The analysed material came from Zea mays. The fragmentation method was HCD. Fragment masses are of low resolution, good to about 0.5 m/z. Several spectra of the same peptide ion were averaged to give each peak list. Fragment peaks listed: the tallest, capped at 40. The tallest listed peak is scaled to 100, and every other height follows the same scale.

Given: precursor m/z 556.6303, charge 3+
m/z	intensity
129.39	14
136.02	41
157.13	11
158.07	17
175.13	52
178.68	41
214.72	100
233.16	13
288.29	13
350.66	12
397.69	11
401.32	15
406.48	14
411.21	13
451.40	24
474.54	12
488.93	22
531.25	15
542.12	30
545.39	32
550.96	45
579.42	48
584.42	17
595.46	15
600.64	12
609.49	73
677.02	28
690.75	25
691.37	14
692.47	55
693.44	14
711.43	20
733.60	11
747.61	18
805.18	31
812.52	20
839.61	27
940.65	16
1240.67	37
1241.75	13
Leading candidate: RRDWNTFLQYLR - almost certain
Bonds covered: 8 of 11
Order taken from the database: R1-D3, W4-N5
Interpreted peaks: 136.02 is Imm-Y | 157.13 is b2++ or y1-H2O | 175.13 is y1 | 214.72 is b3++ | 288.29 is y2 | 406.48 is b6-H2O++ | 451.40 is y3 | 488.93 is b7++ | 545.39 is b8++ | 550.96 is precursor-H2O+++ | 579.42 is y4 | 600.64 is b9-H2O++ | 609.49 is b9++ | 690.75 is b10++ | 692.47 is y5 | 693.44 is y5 isotope | 711.43 is b5-NH3 | 747.61 is b11++ or y11-H2O++ | 839.61 is y6 | 940.65 is y7 | 1240.67 is y9 | 1241.75 is y9 isotope